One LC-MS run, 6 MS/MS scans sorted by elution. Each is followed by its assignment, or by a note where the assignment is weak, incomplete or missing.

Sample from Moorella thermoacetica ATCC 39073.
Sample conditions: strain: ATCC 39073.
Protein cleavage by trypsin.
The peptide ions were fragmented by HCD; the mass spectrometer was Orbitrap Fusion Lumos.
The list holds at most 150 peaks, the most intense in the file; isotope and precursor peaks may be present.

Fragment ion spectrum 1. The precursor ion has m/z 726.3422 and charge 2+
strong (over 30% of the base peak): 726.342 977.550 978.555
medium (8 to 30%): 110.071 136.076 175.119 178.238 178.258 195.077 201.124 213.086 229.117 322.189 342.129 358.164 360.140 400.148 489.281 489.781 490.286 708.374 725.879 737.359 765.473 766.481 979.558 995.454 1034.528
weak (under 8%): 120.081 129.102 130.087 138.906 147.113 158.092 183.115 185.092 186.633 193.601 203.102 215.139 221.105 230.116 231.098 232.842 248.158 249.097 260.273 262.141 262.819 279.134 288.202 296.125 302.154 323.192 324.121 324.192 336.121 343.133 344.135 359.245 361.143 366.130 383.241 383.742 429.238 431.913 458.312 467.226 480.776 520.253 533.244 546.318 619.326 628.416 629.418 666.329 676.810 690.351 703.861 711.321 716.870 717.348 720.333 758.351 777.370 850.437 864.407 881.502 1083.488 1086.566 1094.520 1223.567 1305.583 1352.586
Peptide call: VEEVMSPEPVADK with a sodium ion in place of a proton (+21.982 Da); the site is not settled
Match confidence: 40%
Measured neutral mass: 1450.670 Da
Labelled peaks: prec²⁺ (726.34) | b2 (229.12) | a2 (201.12) | y9 (995.45) | b3 (358.16) | y1 (147.11) | y1-H2O (129.10) | y12²⁺ (676.81) | prec-H2O²⁺ (717.35) | y7 (777.37) | y11 (1223.57) | y12 (1352.59) | y1-NH3 (130.09) | y8 (864.41) | y10 (1094.52) | b12 (1305.58) | y2 (262.14)

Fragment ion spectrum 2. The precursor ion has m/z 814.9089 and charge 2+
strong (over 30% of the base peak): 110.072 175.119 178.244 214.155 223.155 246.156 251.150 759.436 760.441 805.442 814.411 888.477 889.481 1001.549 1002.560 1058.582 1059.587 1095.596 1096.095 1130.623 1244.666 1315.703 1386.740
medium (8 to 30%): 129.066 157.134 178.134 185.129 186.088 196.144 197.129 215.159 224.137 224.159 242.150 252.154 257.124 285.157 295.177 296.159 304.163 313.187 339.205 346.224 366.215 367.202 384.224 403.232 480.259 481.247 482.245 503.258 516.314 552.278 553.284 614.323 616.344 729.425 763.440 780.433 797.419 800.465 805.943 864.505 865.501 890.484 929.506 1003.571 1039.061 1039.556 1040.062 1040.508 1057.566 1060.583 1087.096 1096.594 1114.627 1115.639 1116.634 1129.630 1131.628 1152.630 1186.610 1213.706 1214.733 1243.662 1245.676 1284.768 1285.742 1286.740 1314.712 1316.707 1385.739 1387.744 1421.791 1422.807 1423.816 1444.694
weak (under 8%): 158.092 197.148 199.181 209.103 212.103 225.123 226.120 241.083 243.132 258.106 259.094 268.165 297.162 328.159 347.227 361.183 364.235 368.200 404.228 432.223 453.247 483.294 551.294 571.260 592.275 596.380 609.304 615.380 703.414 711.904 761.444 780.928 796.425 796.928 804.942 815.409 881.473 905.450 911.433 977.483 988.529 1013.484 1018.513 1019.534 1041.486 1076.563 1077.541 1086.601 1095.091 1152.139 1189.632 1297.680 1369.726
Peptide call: ALEEEQEAILAAN[+0.9840]AR
Match confidence: 90%
Measured neutral mass: 1627.803 Da
Labelled peaks: y2 (246.16) | y1 (175.12) | b3-H2O (296.16) | y6 (616.34) | y8 (800.47) | y5 (503.26) | a2 (157.13) | y10 (1057.57) | y9 (929.51) | y11 (1186.61) | b2 (185.13) | y7 (729.43) | y13 (1444.69) | y1-NH3 (158.09) | b3-H2O M+1 (297.16) | y4 (432.22) | y3 (361.18) | b9 (1013.48)

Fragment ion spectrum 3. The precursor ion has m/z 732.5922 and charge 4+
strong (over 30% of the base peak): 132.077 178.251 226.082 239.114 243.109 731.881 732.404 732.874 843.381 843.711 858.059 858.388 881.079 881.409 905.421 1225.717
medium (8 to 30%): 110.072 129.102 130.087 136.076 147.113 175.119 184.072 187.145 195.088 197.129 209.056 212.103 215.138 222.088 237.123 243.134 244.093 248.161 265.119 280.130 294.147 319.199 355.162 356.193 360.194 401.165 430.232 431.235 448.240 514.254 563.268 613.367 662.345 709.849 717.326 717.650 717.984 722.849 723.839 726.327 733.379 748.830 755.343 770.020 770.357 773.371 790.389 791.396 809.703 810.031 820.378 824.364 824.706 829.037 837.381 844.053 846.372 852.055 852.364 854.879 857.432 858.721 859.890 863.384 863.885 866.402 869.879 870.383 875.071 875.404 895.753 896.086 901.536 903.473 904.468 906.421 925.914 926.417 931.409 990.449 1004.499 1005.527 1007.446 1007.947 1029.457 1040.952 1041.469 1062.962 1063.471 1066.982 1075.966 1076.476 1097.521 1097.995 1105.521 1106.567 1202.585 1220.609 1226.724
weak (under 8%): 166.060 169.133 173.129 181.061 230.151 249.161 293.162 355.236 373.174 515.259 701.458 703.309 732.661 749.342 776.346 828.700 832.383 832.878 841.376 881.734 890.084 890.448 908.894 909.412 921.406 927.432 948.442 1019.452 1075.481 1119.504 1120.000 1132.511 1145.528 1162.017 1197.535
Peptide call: NQITYIHYDQVTPNPTVDQVDEATK and a potassium ion in place of a proton (+37.956 Da), position not fixed by the fragments
Match confidence: 90%
Measured neutral mass: 2926.340 Da
Labelled peaks: b2 (243.11) | y22³⁺ (858.06) | b2-NH3 (226.08) | y8 (905.42) | y22³⁺ M+1 (858.39) | y2 (248.16) | y1 (147.11) | y4 (448.24) | y7 (790.39) | imm(Y) (136.08) | y9 (1004.50) | b14²⁺ (863.38) | y23³⁺ (895.75) | y5 (563.27) | y23³⁺ M+1 (896.09) | y1-NH3 (130.09) | y3 (319.20) | y1-H2O (129.10) | imm(H) (110.07) | y7 M+1 (791.40) | y7-NH3 (773.37) | y8 M+1 (906.42) | y19²⁺ (1098.00) | b14²⁺ M+1 (863.89) | y18²⁺ (1029.46) | b3 (356.19) | y4-H2O (430.23) | y20³⁺ (770.02) | y11 (1202.59) | y22³⁺ M+2 (858.72) | y20³⁺ M+1 (770.36) | b12-H2O²⁺ (748.83) | b14-NH3²⁺ (854.88) | TYIH internal (515.26) | y2-H2O (230.15) | y20-H2O²⁺ (1145.53)

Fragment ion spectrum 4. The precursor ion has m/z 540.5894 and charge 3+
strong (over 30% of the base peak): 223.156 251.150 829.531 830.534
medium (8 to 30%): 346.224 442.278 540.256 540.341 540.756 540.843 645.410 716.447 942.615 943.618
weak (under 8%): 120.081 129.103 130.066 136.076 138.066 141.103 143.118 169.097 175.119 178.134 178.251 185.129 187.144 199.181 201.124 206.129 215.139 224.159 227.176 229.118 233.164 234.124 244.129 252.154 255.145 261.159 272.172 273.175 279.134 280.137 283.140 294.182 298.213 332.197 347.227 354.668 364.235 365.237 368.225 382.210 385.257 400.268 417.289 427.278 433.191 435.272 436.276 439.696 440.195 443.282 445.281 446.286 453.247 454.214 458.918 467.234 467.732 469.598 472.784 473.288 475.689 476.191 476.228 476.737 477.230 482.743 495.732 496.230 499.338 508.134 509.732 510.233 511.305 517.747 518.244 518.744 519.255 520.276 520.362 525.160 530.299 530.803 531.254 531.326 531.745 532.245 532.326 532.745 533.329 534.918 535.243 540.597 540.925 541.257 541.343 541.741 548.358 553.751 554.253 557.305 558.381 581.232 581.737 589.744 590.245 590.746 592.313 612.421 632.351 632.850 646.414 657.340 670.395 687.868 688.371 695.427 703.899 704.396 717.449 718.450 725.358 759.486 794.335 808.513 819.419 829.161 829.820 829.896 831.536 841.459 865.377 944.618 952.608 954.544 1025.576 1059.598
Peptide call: FNHLDLGDIDGIPR plus a calcium ion in place of two protons (+37.947 Da), site not determined
Match confidence: 40%
Measured neutral mass: 1618.746 Da
Labelled peaks: y4 (442.28) | y2-NH3 (255.15) | y2 (272.17) | b8²⁺ (475.69) | b10²⁺ (589.74) | b10²⁺ M+1 (590.25) | imm(F) (120.08) | y1 (175.12) | b8²⁺ M+1 (476.19) | y4 M+1 (443.28) | y5 (557.31) | y3 (385.26) | b10²⁺ M+2 (590.75) | b10-NH3²⁺ (581.23) | prec-NH3³⁺ (534.92) | b10-NH3²⁺ M+1 (581.74) | a2 (234.12) | y6 (670.40) | y2 M+1 (273.18)

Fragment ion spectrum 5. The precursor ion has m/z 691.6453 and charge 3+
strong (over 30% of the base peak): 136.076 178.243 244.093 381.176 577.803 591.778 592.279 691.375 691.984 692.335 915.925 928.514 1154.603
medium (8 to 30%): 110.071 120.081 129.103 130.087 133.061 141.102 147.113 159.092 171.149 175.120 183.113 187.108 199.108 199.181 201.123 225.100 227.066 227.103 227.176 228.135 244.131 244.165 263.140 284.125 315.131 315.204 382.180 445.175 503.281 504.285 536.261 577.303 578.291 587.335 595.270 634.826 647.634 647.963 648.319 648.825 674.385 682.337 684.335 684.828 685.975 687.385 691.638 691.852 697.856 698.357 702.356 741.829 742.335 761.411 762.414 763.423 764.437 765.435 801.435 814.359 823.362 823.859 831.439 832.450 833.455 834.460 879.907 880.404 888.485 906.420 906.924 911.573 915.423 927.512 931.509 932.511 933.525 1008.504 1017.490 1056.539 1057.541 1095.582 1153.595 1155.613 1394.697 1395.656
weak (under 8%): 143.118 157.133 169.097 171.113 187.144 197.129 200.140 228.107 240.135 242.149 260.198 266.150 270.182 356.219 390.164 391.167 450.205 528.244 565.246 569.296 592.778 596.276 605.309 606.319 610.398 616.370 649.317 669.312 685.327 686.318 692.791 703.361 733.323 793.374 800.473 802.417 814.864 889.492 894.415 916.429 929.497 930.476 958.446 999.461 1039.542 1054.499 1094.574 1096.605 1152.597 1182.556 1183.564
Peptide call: DQALYDAGALSEVDLNNAR with a calcium ion in place of two protons (+37.947 Da) (unlocalised)
Match confidence: 90%
Measured neutral mass: 2071.914 Da
Labelled peaks: imm(Y) (136.08) | b2 (244.09) | y15²⁺ M+1 (823.86) | y1 (175.12) | b3 (315.13) | y17²⁺ (915.42) | y14²⁺ (741.83) | y16²⁺ M+1 (880.40) | y5 (587.34) | y15²⁺ (823.36) | y6 (702.36) | y14²⁺ M+1 (742.34) | prec-NH3³⁺ (685.98) | y16²⁺ (879.91) | y9 (1017.49) | y17-H2O²⁺ (906.42) | b2-NH3 (227.07) | y15-H2O²⁺ (814.36) | y17-H2O²⁺ M+1 (906.92) | y14-NH3²⁺ (733.32) | y15-H2O²⁺ M+1 (814.86) | y6 M+1 (703.36) | y8 (930.48)

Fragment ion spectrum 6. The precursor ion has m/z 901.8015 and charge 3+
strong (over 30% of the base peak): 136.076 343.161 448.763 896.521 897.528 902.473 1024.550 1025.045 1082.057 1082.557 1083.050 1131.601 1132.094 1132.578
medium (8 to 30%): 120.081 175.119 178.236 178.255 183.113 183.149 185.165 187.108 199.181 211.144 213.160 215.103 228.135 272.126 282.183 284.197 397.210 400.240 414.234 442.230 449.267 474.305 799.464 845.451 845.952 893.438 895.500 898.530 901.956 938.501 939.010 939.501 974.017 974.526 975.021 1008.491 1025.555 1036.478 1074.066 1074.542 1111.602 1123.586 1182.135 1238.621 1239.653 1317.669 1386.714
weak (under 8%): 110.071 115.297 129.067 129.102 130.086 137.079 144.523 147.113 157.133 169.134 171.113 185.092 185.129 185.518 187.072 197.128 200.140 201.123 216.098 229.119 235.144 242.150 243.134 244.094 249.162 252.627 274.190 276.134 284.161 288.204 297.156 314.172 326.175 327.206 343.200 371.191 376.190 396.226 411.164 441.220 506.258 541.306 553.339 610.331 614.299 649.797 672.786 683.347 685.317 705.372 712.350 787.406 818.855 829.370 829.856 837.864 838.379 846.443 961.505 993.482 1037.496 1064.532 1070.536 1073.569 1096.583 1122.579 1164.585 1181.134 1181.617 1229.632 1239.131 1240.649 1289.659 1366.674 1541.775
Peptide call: no reliable match
Measured neutral mass: 2702.383 Da